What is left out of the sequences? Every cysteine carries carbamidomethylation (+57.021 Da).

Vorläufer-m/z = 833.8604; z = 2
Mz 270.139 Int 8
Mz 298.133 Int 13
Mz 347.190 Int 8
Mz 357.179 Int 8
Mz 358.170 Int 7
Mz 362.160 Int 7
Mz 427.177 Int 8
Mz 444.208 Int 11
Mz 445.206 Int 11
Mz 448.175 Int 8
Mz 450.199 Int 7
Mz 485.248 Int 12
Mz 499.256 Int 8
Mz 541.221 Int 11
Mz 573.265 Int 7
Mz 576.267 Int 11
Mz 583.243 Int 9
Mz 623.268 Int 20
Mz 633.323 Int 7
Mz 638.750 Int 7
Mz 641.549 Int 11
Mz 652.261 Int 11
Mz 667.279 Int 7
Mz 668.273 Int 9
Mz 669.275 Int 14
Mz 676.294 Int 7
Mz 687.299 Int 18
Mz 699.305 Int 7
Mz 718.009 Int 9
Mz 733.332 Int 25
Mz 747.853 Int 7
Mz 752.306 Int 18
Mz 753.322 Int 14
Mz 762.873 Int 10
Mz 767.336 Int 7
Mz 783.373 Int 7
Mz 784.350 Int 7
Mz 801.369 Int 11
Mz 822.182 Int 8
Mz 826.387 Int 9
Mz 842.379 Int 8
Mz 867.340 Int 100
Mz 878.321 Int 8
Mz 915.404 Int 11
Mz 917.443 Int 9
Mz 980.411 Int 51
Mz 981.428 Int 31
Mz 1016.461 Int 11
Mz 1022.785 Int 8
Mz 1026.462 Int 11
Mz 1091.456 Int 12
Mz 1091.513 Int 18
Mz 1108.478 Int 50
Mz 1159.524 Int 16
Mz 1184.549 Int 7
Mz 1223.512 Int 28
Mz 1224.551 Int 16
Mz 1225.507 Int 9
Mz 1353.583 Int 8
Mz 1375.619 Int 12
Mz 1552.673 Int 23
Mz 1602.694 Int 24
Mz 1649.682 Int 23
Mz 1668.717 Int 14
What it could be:
1) N[Deamidated]SLQDQLDEEM[Oxidation]EAK (confident)
Modified residues: deamidation on N1 and oxidation on M11 | Chemical formula: C66H107N17O31S | Monoisotopic mass: 1665.7040 Da | Mass error: +1.4 ppm | Cleavages seen: 8 of 13 | Protein: Myosin-11 (Myh11, O08638)
Explained peaks: {"y3": 347.190, "int(LQD)": 357.179, "b4-NH3": 427.177, "b4": 444.208, "b5-H2O": 541.221, "y5": 623.268, "y11-H2O++": 667.279, "b6-H2O": 669.275, "y11++": 676.294, "b6": 687.299, "y6": 752.306, "y13-H2O++": 767.336, "y7": 867.340, "b8": 915.404, "y8": 980.411, "y9-NH3": 1091.456, "y9": 1108.478, "y10": 1223.512}

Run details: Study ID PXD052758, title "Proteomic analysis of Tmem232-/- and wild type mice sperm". Species of origin: Mus musculus. The peptides come from proteins digested with trypsin. Which instrument? timsTOF Pro. These are deconvoluted peaks, so an ion of higher charge, the precursor included, can appear at its 1+ m/z.